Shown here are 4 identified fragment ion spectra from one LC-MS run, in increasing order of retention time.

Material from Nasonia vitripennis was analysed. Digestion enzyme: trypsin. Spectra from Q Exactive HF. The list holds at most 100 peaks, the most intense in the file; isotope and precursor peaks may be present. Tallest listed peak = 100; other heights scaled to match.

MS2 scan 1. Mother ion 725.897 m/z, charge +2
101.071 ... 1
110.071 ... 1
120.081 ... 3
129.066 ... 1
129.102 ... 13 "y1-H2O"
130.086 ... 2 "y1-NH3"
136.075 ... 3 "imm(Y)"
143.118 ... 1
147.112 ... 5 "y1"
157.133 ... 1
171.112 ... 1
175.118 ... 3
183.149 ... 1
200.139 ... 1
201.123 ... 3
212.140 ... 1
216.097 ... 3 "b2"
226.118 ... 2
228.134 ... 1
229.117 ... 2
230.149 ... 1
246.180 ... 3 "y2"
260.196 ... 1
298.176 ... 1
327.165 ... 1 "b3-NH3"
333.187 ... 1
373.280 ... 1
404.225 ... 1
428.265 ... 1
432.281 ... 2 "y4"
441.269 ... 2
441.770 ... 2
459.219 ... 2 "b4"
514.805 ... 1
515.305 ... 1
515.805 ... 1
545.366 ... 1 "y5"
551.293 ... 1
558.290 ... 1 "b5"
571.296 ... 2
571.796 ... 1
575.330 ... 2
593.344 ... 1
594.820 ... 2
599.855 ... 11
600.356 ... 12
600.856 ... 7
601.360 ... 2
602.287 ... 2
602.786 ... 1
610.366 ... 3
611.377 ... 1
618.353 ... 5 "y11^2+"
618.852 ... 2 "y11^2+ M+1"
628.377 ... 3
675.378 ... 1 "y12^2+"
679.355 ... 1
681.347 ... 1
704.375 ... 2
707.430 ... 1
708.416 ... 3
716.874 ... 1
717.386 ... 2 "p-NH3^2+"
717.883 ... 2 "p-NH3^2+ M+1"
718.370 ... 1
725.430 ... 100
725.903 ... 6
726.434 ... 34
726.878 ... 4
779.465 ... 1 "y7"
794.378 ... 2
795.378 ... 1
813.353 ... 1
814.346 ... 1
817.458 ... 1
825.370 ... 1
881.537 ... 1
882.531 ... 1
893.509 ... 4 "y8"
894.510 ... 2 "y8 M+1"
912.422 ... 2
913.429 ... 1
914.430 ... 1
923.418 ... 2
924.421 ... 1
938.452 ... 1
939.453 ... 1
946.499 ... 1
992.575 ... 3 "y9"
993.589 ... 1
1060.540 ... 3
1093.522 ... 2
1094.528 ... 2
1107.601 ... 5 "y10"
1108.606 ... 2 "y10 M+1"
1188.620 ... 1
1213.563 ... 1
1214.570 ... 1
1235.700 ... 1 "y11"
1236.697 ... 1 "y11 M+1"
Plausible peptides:
* TNKDVNAYLSVVK [0.99]
Chemical formula: C64H107N17O21
Calculated monoisotopic mass: 1449.7827 Da
Another precursor seems to contribute: VEQGLEDQFATGR [z=2] - y1 = 175.118, b2 = 229.117, y3 = 333.187, y4 = 404.225, y5 = 551.293, y6 = 679.355, y7 = 794.378, y8 = 923.418, y10 = 1093.522

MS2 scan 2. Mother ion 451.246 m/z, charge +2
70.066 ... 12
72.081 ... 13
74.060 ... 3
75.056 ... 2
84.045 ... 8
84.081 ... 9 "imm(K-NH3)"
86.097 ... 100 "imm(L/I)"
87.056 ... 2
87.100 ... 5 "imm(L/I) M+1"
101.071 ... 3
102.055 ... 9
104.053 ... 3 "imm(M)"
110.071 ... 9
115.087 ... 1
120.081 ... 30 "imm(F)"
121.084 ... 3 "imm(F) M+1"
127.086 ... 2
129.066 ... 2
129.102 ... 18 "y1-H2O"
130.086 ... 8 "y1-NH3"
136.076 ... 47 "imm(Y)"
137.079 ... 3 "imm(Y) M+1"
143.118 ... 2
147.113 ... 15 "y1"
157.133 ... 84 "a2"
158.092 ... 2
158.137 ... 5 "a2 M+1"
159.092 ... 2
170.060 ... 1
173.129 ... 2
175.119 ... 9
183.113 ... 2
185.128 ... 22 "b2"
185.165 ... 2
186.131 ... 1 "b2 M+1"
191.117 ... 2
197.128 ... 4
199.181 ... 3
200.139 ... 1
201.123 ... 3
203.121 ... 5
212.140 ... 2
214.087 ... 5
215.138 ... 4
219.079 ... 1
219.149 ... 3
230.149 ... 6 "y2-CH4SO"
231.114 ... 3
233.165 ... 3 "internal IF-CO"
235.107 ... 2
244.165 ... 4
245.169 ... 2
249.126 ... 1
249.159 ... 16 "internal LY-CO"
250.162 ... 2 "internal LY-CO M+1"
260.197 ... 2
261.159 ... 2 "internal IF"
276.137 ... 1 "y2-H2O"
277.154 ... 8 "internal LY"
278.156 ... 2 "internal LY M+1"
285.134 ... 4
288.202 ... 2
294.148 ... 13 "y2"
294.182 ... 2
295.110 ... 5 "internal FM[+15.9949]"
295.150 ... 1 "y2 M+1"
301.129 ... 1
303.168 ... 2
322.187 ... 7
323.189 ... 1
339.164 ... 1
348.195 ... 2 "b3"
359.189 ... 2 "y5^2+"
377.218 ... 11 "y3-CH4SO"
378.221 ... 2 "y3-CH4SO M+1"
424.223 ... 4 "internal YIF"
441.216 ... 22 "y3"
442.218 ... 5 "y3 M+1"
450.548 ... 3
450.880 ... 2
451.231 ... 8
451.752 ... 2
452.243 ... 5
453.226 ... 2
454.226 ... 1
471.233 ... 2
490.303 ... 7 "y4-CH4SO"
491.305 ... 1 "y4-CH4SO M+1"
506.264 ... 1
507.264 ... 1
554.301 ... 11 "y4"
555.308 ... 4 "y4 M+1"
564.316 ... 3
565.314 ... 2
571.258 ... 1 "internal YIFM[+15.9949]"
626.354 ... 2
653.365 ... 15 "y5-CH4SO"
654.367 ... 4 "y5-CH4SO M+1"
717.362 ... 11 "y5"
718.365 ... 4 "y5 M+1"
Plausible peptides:
* ALYIFM[+15.9949]K [0.99]
Chemical formula: C44H68N8O10S
Calculated monoisotopic mass: 900.4779 Da

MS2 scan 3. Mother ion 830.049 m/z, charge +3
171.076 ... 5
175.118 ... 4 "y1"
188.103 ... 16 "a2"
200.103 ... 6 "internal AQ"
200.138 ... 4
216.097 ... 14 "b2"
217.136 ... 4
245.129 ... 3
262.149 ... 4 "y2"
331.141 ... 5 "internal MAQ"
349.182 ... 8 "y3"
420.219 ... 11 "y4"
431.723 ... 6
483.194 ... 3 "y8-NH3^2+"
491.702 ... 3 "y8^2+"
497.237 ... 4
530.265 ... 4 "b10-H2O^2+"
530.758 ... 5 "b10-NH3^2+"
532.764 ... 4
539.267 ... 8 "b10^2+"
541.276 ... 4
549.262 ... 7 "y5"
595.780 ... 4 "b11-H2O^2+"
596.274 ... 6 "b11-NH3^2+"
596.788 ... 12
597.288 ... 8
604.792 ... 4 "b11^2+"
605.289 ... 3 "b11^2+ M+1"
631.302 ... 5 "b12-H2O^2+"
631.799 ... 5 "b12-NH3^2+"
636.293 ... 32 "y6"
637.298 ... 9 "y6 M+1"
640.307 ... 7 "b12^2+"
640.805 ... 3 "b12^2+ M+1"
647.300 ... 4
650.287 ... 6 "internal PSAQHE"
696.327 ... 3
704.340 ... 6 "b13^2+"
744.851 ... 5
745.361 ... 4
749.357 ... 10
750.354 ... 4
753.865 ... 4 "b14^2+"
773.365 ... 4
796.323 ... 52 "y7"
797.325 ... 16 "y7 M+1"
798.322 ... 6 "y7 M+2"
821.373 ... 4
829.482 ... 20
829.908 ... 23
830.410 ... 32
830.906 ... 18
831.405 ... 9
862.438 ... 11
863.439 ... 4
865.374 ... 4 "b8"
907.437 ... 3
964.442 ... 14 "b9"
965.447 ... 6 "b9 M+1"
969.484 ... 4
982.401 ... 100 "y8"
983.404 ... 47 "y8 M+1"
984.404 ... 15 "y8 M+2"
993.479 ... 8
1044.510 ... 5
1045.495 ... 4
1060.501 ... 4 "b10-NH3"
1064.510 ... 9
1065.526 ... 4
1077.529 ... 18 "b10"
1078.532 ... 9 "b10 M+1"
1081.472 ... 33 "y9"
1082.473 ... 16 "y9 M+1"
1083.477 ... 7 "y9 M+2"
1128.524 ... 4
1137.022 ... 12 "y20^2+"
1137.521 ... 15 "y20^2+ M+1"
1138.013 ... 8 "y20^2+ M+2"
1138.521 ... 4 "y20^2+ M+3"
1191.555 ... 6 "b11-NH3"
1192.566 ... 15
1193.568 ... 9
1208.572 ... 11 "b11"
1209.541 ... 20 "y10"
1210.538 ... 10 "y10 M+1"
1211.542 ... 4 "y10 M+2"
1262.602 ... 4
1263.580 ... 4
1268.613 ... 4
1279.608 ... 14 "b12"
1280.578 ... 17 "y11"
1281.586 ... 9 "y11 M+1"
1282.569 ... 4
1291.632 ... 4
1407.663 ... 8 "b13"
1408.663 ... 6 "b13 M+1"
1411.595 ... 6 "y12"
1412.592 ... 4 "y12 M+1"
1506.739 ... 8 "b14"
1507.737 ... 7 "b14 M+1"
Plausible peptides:
* NTPSAQHEVLMAQVWC[+57.0215]SEASSR [0.99]
Chemical formula: C103H162N32O36S2
Calculated monoisotopic mass: 2487.1271 Da

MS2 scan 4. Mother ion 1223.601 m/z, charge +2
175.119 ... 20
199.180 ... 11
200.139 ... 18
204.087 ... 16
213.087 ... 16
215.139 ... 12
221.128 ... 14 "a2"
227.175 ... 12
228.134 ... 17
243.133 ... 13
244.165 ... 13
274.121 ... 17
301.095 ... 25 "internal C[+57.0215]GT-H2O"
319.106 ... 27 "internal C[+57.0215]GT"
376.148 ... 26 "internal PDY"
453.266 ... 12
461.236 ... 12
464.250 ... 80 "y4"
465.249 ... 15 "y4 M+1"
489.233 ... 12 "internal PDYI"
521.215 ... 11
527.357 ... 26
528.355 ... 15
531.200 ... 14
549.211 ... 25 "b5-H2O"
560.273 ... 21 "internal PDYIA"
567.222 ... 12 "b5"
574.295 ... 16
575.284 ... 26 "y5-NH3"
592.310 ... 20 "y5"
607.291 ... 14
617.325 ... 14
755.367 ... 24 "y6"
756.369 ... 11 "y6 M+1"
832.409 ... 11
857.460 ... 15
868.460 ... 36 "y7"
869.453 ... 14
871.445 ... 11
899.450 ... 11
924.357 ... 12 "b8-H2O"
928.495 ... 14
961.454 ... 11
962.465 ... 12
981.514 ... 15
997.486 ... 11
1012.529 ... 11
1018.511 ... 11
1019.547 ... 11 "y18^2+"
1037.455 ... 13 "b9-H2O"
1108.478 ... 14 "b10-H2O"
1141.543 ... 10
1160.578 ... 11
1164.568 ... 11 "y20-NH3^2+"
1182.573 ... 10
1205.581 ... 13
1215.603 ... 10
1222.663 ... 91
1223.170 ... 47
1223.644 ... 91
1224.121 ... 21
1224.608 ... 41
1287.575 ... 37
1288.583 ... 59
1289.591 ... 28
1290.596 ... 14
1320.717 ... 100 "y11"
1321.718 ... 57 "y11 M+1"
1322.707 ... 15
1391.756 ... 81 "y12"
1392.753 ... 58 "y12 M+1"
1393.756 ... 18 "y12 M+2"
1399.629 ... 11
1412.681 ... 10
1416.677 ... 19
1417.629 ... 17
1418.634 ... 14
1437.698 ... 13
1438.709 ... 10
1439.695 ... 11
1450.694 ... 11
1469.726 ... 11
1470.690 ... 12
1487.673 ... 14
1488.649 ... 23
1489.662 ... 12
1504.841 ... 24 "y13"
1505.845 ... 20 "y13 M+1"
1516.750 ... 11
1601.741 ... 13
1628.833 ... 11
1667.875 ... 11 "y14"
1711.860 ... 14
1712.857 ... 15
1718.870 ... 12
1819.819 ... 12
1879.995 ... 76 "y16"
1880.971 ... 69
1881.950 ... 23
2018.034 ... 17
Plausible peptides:
* TFC[+57.0215]GTPDYIAPEIILYQPYGK [0.99]
Chemical formula: C115H168N24O33S
Calculated monoisotopic mass: 2445.1926 Da